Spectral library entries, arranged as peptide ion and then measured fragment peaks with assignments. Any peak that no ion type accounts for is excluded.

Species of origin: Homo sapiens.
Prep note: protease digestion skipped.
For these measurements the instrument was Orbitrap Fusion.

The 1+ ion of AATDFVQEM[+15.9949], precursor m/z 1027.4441
143.081 : 20 [b2]; 166.053 : 71 [y1]; 270.108 : 10 [int. ATD-H2O]; 277.086 : 40 [y2-H2O]; 288.120 : 14 [int. ATD]; 295.097 : 30 [y2]; 341.145 : 42 [b4-H2O]; 359.156 : 32 [b4]
362.171 : 18 [int. DFV]; 364.150 : 34 [int. TDF]; 405.145 : 100 [y3-H2O]; 423.156 : 12 [y3]; 435.188 : 25 [int. ATDF]; 478.231 : 40 [a5]; 488.215 : 22 [b5-H2O]; 506.225 : 48 [b5]
587.284 : 36 [b6-H2O]; 605.293 : 10 [b6]
Est. probability: 0.99